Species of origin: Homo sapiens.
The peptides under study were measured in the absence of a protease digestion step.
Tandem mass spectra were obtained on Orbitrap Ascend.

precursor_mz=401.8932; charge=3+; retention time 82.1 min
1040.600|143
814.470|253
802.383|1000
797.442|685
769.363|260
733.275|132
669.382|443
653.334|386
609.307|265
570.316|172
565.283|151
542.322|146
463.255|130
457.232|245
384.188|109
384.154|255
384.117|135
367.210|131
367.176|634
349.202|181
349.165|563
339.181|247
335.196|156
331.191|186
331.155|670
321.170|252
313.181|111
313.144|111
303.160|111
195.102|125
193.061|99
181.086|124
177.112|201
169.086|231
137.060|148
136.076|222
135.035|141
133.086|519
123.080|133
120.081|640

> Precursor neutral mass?
1202.658 Da, which is the difference m/z − 1.00728 multiplied by 3.

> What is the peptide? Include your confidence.
RYHLVQQLF (almost certain, 99%)

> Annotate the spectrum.
120.08 immonium F | 136.08 immonium Y | 335.20 b5^2 | 457.23 b3 | 463.26 b7^2 | 542.32 a4 | 570.32 b4 | 669.38 b5 | 797.44 b6

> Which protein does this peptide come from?
Fanconi anemia group F protein (FANCF, Q9NPI8), residues 108 to 116.

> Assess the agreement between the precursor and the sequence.
The m/z calculates to 401.8926, so the error is +1.4 ppm.